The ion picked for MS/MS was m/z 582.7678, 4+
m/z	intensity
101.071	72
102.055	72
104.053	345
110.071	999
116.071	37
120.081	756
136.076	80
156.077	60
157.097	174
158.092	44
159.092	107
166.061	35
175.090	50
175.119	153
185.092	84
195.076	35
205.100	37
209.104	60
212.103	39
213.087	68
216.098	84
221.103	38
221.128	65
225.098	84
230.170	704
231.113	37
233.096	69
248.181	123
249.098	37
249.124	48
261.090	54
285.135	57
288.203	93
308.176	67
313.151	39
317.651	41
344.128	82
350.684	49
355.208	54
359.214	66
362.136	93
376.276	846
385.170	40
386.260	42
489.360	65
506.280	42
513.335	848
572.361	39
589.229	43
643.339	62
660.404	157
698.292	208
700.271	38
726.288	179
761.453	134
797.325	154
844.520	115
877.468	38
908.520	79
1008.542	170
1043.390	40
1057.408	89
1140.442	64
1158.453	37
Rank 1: PSQM[Oxidation]EHAMETMMFTFHK[TMT6plex] (near certain)
Mods: oxidation on M4 and a TMT 6/10/11-plex tag on K17
Chemical formula: C98[13C]4H155N24[15N]O29S4
Precursor mass error: +0.5 ppm
Explained intensity: 77%
From protein: Protein S100-A10 (S100A10, P60903)
Taxon: Homo sapiens
Stretches of unproven order: P1-S2, M4-E5, M8-E9
Fragment assignments:
101.071	72	Q immonium
102.055	72	E immonium
104.053	345	M immonium
110.071	999	H immonium
116.071	37	?
120.081	756	F immonium
136.076	80	?
156.077	60	?
157.097	174	a2
158.092	44	?
159.092	107	?
166.061	35	?
175.090	50	?
175.119	153	?
185.092	84	b2
195.076	35	?
205.100	37	int TM-28
209.104	60	int HA
212.103	39	?
213.087	68	?
216.098	84	int SQ
221.103	38	?
221.128	65	int FT-28
225.098	84	?
230.170	704	whole tag
231.113	37	int FT-18
233.096	69	int TM
248.181	123	?
249.098	37	?
249.124	48	int FT
261.090	54	int ME
285.135	57	int FH
288.203	93	?
308.176	67	?
313.151	39	b3
317.651	41	?
344.128	82	int MET-18
350.684	49	?
355.208	54	?
359.214	66	?
362.136	93	int MET
376.276	846	y1
385.170	40	?
386.260	42	?
489.360	65	?
506.280	42	?
513.335	848	y2
572.361	39	?
589.229	43	b5
643.339	62	?
660.404	157	y3
698.292	208	a6
700.271	38	?
726.288	179	b6
761.453	134	y4
797.325	154	b7
844.520	115	?
877.468	38	?
908.520	79	y5
1008.542	170	?
1043.390	40	?
1057.408	89	b9
1140.442	64	b10-18
1158.453	37	b10

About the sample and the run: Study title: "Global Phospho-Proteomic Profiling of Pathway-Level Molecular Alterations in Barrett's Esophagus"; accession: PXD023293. The sample under study is from Homo sapiens. Digest: trypsin. For these measurements the instrument was Q Exactive HF-X. Where isotope peaks gave a fragment's charge, it was converted to its singly charged m/z.